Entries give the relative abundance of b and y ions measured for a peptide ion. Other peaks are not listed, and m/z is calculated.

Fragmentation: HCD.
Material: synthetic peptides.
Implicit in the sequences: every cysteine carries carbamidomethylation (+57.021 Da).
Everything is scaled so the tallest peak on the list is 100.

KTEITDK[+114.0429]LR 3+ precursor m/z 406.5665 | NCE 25
1. 175.119 : 42 y1
2. 230.150 : 6 b2
3. 265.674 : 11 y3(2+)
4. 287.166 : 7 b5(2+)
5. 288.203 : 95 y2
6. 323.188 : 11 y4(2+)
7. 359.193 : 32 b3
8. 373.711 : 22 y5(2+)
9. 430.253 : 7 y6(2+)
10. 465.748 : 3 b7(2+)
11. 472.277 : 71 b4
12. 530.341 : 46 y3
13. 545.299 : 8 y8(2+)
14. 573.324 : 13 b5
15. 645.368 : 100 y4
16. 688.351 : 22 b6
17. 746.416 : 38 y5
18. 859.500 : 9 y6
19. 988.542 : 1 y7

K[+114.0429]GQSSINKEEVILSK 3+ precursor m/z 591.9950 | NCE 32
1. 147.113 : 43 y1
2. 234.145 : 100 y2
3. 300.167 : 14 b2
4. 347.229 : 56 y3
5. 428.225 : 19 b3
6. 460.313 : 27 y4
7. 473.284 : 19 y8(2+)
8. 479.259 : 1 b8(2+)
9. 515.257 : 15 b4
10. 530.306 : 24 y9(2+)
11. 543.781 : 10 b9(2+)
12. 559.381 : 24 y5
13. 602.289 : 23 b5
14. 608.302 : 19 b10(2+)
15. 630.364 : 15 y11(2+)
16. 657.836 : 29 b11(2+)
17. 673.880 : 33 y12(2+)
18. 688.424 : 38 y6
19. 714.378 : 15 b12(2+)
20. 715.373 : 25 b6
21. 737.909 : 13 y13(2+)
22. 766.420 : 46 y14(2+)
23. 770.920 : 2 b13(2+)
24. 817.467 : 54 y7
25. 829.416 : 10 b7
26. 945.562 : 16 y8
27. 957.511 : 3 b8
28. 1059.604 : 16 y9
29. 1172.688 : 2 y10
30. 1215.596 : 2 b10
31. 1259.721 : 2 y11
32. 1314.665 : 5 b11
33. 1346.753 : 2 y12
34. 1427.749 : 2 b12

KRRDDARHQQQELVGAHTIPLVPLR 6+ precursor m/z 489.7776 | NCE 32
1. 175.119 : 26 y1
2. 193.132 : 22 y3(2+)
3. 242.666 : 1 y4(2+)
4. 278.669 : 2 b4(2+)
5. 288.203 : 11 y2
6. 336.183 : 4 b5(2+)
7. 385.256 : 100 y3
8. 431.229 : 2 b10(3+)
9. 473.915 : 1 b11(3+)
10. 484.324 : 5 y4
11. 516.929 : 9 b12(3+)
12. 518.281 : 2 b8(2+)
13. 554.624 : 5 b13(3+)
14. 587.647 : 2 b14(3+)
15. 606.654 : 9 b15(3+)
16. 630.333 : 23 b16(3+)
17. 671.358 : 1 b5
18. 676.019 : 5 b17(3+)
19. 709.702 : 4 b18(3+)
20. 710.369 : 3 b11(2+)
21. 742.395 : 1 b6
22. 747.397 : 2 b19(3+)
23. 774.891 : 1 b12(2+)
24. 909.478 : 1 b15(2+)
25. 944.996 : 3 b16(2+)

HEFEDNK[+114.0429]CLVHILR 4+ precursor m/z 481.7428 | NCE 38
1. 175.119 : 33 y1
2. 267.109 : 61 b2
3. 269.677 : 39 y4(2+)
4. 288.203 : 29 y2
5. 319.211 : 8 y5(2+)
6. 375.753 : 5 y6(2+)
7. 384.894 : 3 y8(3+)
8. 401.287 : 61 y3
9. 414.177 : 27 b3
10. 455.768 : 22 y7(2+)
11. 538.346 : 100 y4
12. 543.220 : 16 b4
13. 576.837 : 4 y8(2+)
14. 637.414 : 49 y5
15. 658.247 : 23 b5
16. 750.498 : 32 y6
17. 772.290 : 7 b6
18. 910.529 : 25 y7

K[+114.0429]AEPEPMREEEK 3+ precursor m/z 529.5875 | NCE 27
1. 147.113 : 18 y1
2. 276.155 : 31 y2
3. 314.182 : 19 b2
4. 405.198 : 2 y3
5. 443.225 : 40 b3
6. 459.721 : 56 y7(2+)
7. 524.242 : 10 y8(2+)
8. 527.261 : 2 b8(2+)
9. 534.241 : 2 y4
10. 540.278 : 4 b4
11. 572.769 : 100 y9(2+)
12. 591.782 : 4 b9(2+)
13. 637.290 : 65 y10(2+)
14. 656.304 : 43 b10(2+)
15. 669.320 : 22 b5
16. 672.809 : 55 y11(2+)
17. 690.342 : 2 y5
18. 720.825 : 23 b11(2+)
19. 918.435 : 17 y7
20. 1144.530 : 4 y9

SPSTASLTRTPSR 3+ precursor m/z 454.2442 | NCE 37
1. 175.119 : 43 y1
2. 185.092 : 20 b2
3. 262.151 : 2 y2
4. 272.124 : 2 b3
5. 308.680 : 1 y5(2+)
6. 359.204 : 10 y3
7. 415.746 : 4 y7(2+)
8. 444.209 : 1 b5
9. 451.241 : 4 b9(2+)
10. 459.262 : 11 y8(2+)
11. 460.251 : 6 y4
12. 494.780 : 22 y9(2+)
13. 545.304 : 39 y10(2+)
14. 550.291 : 3 b11(2+)
15. 588.820 : 100 y11(2+)
16. 593.807 : 7 b12(2+)
17. 637.347 : 8 y12(2+)
18. 717.400 : 2 y6
19. 901.474 : 19 b9
20. 1002.521 : 3 b10

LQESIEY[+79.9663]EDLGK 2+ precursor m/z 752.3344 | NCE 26
1. 147.113 : 15 y1
2. 204.134 : 15 y2
3. 242.150 : 93 b2
4. 317.218 : 9 y3
5. 371.193 : 34 b3
6. 458.225 : 19 b4
7. 561.288 : 7 y5
8. 695.792 : 20 y11(2+)
9. 700.351 : 6 b6
10. 804.318 : 27 y6
11. 933.360 : 65 y7
12. 1046.444 : 40 y8
13. 1133.476 : 71 y9
14. 1262.519 : 100 y10

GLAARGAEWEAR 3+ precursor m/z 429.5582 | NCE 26
1. 171.113 : 9 b2
2. 175.119 : 1 y1
3. 246.156 : 7 y2
4. 375.199 : 3 y3
5. 523.262 : 13 y9(2+)
6. 558.781 : 100 y10(2+)
7. 561.278 : 4 y4
8. 726.389 : 1 b8

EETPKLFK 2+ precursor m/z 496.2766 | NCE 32
1. 147.113 : 56 y1
2. 259.092 : 36 b2
3. 294.181 : 37 y2
4. 316.710 : 34 y5(2+)
5. 360.140 : 3 b3
6. 367.234 : 29 y6(2+)
7. 407.265 : 32 y3
8. 431.755 : 2 y7(2+)
9. 535.360 : 19 y4
10. 632.413 : 100 y5
11. 698.372 : 5 b6
12. 733.461 : 44 y6
13. 845.440 : 7 b7
14. 862.503 : 6 y7

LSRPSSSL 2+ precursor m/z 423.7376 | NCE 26
1. 132.102 : 65 y1
2. 201.123 : 15 b2
3. 219.134 : 33 y2
4. 306.166 : 3 y3
5. 314.674 : 2 b6(2+)
6. 357.224 : 19 b3
7. 358.190 : 16 b7(2+)
8. 490.251 : 12 y5
9. 541.309 : 16 b5
10. 628.341 : 44 b6
11. 646.352 : 20 y6
12. 715.373 : 100 b7
13. 733.384 : 65 y7

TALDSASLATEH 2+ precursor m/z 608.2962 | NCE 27
1. 156.077 : 13 y1
2. 173.092 : 100 b2
3. 285.119 : 6 y2
4. 286.176 : 26 b3
5. 386.167 : 19 y3
6. 401.203 : 23 b4
7. 457.204 : 35 y4
8. 488.235 : 6 b5
9. 522.254 : 19 y10(2+)
10. 559.272 : 6 b6
11. 570.288 : 16 y5
12. 657.320 : 45 y6
13. 728.357 : 32 y7
14. 930.416 : 81 y9
15. 1043.500 : 48 y10
16. 1114.537 : 3 y11

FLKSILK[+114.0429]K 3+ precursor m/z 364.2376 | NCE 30
1. 147.113 : 50 y1
2. 261.160 : 36 b2
3. 389.255 : 100 b3
4. 415.777 : 28 y6(2+)
5. 476.287 : 38 b4
6. 502.335 : 51 y3
7. 589.371 : 25 b5
8. 615.419 : 10 y4
9. 702.455 : 60 b6

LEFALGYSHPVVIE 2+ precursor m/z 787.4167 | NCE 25
1. 148.060 : 24 y1
2. 243.134 : 71 b2
3. 261.145 : 60 y2
4. 360.213 : 4 y3
5. 390.202 : 36 b3
6. 461.239 : 52 b4
7. 509.753 : 2 b9(2+)
8. 556.334 : 15 y5
9. 574.324 : 22 b5
10. 592.819 : 3 y11(2+)
11. 607.814 : 7 b11(2+)
12. 631.345 : 7 b6
13. 657.348 : 26 b12(2+)
14. 666.353 : 9 y12(2+)
15. 693.393 : 7 y6
16. 713.890 : 6 b13(2+)
17. 780.425 : 15 y7
18. 794.408 : 4 b7
19. 943.488 : 18 y8
20. 1000.510 : 100 y9
21. 1018.499 : 6 b9
22. 1113.594 : 43 y10
23. 1184.631 : 28 y11
24. 1214.620 : 12 b11
25. 1313.689 : 46 b12
26. 1331.699 : 22 y12
27. 1426.773 : 4 b13